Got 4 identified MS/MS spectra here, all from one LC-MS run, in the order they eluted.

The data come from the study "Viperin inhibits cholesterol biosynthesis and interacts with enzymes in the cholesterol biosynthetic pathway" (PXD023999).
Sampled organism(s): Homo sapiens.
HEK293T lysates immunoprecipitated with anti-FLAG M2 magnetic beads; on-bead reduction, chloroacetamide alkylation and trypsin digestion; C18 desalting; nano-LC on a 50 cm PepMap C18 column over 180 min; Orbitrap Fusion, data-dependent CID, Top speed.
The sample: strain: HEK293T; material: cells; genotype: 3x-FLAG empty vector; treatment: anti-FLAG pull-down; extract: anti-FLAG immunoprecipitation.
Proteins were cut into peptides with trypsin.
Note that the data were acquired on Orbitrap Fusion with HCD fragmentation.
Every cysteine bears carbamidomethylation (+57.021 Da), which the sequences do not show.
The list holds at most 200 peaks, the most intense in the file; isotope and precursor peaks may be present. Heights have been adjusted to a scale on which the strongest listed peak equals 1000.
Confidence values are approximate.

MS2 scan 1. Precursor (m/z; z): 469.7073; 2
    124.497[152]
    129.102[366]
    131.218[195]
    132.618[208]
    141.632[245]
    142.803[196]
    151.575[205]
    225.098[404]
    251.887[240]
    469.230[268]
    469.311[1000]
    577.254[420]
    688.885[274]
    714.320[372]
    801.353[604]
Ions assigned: 577.254 y5+ | 714.320 y6+ +H | 801.353 y7+ +S | 225.098 b2+ +HS
Assignment: HSHSGEER [probable, 90%]

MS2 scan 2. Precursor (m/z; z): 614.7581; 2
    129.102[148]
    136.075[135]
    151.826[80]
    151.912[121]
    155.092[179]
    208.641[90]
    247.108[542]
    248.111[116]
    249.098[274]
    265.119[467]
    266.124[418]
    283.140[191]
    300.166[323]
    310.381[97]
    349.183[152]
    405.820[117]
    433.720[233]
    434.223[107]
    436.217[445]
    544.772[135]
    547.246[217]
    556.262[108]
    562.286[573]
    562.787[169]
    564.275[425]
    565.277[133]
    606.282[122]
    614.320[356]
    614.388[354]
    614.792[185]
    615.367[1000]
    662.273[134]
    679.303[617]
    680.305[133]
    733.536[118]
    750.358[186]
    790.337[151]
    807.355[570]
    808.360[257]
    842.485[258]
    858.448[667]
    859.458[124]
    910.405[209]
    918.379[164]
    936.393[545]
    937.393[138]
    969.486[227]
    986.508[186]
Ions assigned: 349.183 y3+ +SSR | 436.217 y4+ +S | 564.275 y5+ +Q | 679.303 y6+ +D | 807.355 y7+ +Q | 936.393 y8+ +E | 547.246 y5-NH3+ | 662.273 y6-NH3+ | 790.337 y7-NH3+ | 265.119 a2+ | 136.075 Y immonium | 565.277 y5+ M+1 | 680.305 y6+ M+1 | 808.360 y7+ M+1 | 937.393 y8+ M+1
Assignment: EYEQDQSSSR [secure, 99%]

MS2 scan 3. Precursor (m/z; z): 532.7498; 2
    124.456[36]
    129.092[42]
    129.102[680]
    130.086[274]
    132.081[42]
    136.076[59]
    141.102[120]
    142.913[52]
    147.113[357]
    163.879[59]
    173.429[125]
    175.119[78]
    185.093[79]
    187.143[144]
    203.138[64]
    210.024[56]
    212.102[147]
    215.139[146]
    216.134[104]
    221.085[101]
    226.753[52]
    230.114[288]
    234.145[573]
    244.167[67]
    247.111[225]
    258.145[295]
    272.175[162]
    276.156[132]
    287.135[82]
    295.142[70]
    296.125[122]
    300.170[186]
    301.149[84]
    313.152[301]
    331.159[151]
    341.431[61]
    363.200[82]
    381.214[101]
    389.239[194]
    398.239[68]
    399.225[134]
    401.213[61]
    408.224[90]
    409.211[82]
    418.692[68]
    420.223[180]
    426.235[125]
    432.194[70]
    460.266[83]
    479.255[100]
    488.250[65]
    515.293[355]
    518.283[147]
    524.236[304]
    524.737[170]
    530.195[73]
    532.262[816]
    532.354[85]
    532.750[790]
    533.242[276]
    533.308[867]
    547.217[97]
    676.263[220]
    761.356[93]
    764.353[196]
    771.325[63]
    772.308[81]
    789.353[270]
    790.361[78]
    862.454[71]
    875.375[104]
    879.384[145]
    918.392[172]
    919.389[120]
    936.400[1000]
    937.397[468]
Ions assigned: 147.113 y1+ +K | 276.156 y2+ +E | 389.239 y3+ +L | 518.283 y4+ +E | 764.353 y6+ +MD | 879.384 y7+ +D | 936.400 y8+ +G | 301.149 b3+ +KGD | 432.194 b4+ +M | 547.217 b5+ +D | 676.263 b6+ +E | 789.353 b7+ +L | 918.392 b8+ +E | 129.102 y1-H2O+ | 130.086 y1-NH3+ | 258.145 y2-H2O+ | 530.195 b5-NH3+ | 771.325 b7-H2O+ | 772.308 b7-NH3+ | 761.356 a7+ | 524.236 p-NH3++ | 532.750 p++ | 524.737 p-NH3++ M+1 | 790.361 b7+ M+1 | 919.389 b8+ M+1 | 937.397 y8+ M+1
Assignment: KGDMDELEK [secure, 99%]

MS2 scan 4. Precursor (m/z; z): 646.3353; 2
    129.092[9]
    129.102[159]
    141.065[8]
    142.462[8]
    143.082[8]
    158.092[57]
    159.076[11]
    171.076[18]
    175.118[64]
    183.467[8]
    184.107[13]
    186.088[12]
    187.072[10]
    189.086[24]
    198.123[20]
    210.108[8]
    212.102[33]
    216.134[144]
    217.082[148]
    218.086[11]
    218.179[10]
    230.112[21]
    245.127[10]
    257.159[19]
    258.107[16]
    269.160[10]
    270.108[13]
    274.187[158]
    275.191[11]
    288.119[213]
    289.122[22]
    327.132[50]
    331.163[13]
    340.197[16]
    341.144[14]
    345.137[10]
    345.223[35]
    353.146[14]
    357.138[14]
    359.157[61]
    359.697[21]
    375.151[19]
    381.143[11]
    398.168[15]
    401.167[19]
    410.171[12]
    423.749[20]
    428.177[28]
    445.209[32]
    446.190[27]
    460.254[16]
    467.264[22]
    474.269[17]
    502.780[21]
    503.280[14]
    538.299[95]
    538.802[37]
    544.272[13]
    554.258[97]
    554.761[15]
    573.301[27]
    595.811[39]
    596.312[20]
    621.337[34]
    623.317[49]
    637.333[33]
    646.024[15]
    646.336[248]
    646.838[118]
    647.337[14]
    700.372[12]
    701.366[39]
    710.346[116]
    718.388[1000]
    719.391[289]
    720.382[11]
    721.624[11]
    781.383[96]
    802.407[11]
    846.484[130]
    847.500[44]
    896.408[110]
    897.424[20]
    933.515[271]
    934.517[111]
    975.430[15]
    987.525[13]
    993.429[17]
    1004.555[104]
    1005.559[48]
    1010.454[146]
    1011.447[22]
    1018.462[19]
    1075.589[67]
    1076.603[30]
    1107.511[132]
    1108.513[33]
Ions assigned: 175.118 y1+ +R | 274.187 y2+ +V | 474.269 y4+ +AE | 621.337 y5+ +F | 718.388 y6+ +P | 359.697 y6++ | 846.484 y7+ +K | 423.749 y7++ | 933.515 y8+ +S | 467.264 y8++ | 1004.555 y9+ +A | 502.780 y9++ | 1075.589 y10+ +A | 538.299 y10++ | 595.811 y11++ +D | 217.082 b2+ +TD | 288.119 b3+ +A | 359.157 b4+ +A | 446.190 b5+ +S | 158.092 y1-NH3+ | 257.159 y2-NH3+ | 700.372 y6-H2O+ | 701.366 y6-NH3+ | 987.525 y9-NH3+ | 270.108 b3-H2O+ | 341.144 b4-H2O+ | 428.177 b5-H2O+ | 189.086 a2+ | 331.163 a4+ | 637.333 p-H2O++ | 646.336 p++ | 141.065 int. AS-H2O | 143.082 int. AA | 159.076 int. AS | 187.072 int. DA | 198.123 int. SK-H2O | 212.102 int. AAS-H2O | 216.134 int. SK | 230.112 int. AAS | 245.127 int. PF | 258.107 int. DAA | 445.209 int. PFAE | 460.254 int. SKPF | 218.086 b2+ M+1 | 275.191 y2+ M+1 | 289.122 b3+ M+1 | 503.280 y9++ M+1 | 538.802 y10++ M+1 | 596.312 y11++ M+1 | 646.838 p++ M+1 | 647.337 p++ M+2 | 719.391 y6+ M+1 | 934.517 y8+ M+1 | 1005.559 y9+ M+1
Assignment: TDAASKPFAEVR [secure, 99%]